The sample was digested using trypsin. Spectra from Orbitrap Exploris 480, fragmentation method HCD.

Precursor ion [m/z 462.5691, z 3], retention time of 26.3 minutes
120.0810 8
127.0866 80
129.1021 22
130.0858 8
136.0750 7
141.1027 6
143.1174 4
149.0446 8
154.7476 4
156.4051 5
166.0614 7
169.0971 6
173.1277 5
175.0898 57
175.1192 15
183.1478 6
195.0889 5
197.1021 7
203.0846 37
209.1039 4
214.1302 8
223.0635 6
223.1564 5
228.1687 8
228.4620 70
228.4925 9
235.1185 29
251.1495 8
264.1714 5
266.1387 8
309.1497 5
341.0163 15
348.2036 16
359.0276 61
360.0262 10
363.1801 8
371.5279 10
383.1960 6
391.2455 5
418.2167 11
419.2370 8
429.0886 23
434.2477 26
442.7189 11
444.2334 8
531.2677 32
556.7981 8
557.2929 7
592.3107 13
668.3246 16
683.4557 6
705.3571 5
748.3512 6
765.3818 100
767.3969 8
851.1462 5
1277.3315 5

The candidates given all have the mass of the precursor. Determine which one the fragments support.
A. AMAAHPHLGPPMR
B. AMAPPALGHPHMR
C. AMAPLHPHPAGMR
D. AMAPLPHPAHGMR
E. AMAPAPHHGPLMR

Candidate C. Matched b and y ions by option: 5 for A, 4 for B, 10 for C, 6 for D and 5 for E.

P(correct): 99%
What each peak is: 765.3818 y7, 175.0898 a2, 203.0846 b2, 531.2677 y5, 348.2036 internal-PLH, 668.3246 y6, 175.1192 y1, 592.3107 y11 2+, 371.5279 y10 3+, 556.7981 y10 2+, 363.1801 y3, 419.2370 internal-APLH, 266.1387 y5 2+, 748.3512 y7-NH3, 383.1960 y7 2+